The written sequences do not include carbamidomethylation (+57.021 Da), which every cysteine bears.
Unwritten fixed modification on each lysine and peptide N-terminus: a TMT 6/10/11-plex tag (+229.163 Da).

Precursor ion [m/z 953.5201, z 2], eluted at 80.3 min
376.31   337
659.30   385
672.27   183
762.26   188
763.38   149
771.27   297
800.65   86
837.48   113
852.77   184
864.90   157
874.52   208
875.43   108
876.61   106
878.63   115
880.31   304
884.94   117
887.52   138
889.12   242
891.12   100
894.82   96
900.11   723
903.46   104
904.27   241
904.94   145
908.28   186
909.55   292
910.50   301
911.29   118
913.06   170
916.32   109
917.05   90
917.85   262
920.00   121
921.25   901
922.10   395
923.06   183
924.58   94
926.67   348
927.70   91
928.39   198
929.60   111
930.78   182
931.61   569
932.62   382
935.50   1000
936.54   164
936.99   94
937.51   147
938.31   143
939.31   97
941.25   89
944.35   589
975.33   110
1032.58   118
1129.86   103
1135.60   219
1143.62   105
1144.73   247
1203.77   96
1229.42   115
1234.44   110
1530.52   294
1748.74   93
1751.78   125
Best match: LETVVCTGSAPADK [90%]
PTMs: only the fixed ones; Monoisotopic mass: 1905.0283 Da; Mass error: -1.4 ppm; Share of listed intensity explained: 27%; Precursor neutral mass: 1905.026 Da; Stretches of unproven order: L1-V4, G8-A10, P11-D13
Fragment annotation:
  376.31 y1
  659.30 y4
  672.27 b4
  771.27 b5
  874.52 y7
  875.43 y7 isotope
  903.46 a6
  931.61 b6
  932.62 b6 isotope
  944.35 p-18^2
  975.33 y8
  1032.58 b7
  1135.60 y9
  1234.44 y10

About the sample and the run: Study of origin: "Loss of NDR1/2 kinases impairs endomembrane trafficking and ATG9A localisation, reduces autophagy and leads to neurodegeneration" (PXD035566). Sample from Mus musculus. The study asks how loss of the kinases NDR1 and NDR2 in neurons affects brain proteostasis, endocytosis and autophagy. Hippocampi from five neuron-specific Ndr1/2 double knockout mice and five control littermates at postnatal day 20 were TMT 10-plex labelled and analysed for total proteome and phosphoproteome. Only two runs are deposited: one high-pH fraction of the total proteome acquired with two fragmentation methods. The sample: strain: C57BL/6J background; material: hippocampus; time: postnatal day 20; extract: total proteome (phospho-enrichment flow-through), high-pH reversed-phase fraction; tmt mix: 5 control and 5 Ndr1/2 double knockout hippocampi; fraction: high-pH fraction 4. Cleavage enzyme: trypsin. MS/MS on Orbitrap Eclipse, fragmentation by CID. MS2 resolution: low (0.5 m/z tolerance).